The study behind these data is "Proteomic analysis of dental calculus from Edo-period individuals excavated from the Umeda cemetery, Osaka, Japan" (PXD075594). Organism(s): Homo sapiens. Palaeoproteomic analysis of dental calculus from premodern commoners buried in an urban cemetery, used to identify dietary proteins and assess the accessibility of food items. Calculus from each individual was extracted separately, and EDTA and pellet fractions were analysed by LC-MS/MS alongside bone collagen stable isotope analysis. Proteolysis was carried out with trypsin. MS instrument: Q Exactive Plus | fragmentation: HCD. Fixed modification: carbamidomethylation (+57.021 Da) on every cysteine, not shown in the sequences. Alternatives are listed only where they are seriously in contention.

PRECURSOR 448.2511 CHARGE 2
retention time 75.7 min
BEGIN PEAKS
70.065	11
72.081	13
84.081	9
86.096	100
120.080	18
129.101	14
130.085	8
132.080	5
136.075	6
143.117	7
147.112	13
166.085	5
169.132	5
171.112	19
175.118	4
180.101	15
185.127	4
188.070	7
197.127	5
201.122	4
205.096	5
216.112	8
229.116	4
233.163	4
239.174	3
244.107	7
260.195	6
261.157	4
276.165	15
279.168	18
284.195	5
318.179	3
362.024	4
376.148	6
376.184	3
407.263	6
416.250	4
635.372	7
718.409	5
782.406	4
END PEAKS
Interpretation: LM(ox)N(deam)IFLK
Chance of being right: 99%
Calculated mass: 894.4885 Da
Mass error: -0.9 ppm
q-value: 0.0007
Protein match: Complement C3 (C3, P01024)
Protein's organism: Homo sapiens
Marked peaks:
imm(K-NH3)	84.081
imm(L/I)	86.096
imm(F)	120.080
y1-H2O	129.101
y1-NH3	130.085
y1	147.112
b2-CH4SO	197.127
internal N(deam)I-CO	201.122
internal N(deam)I	229.116
internal IF-CO	233.163
y2	260.195
internal IF	261.157
b3	376.148
internal N(deam)IF	376.184
y3	407.263
p-CH4SO 2+	416.250
y5	635.372
y6-CH4SO	718.409
y6	782.406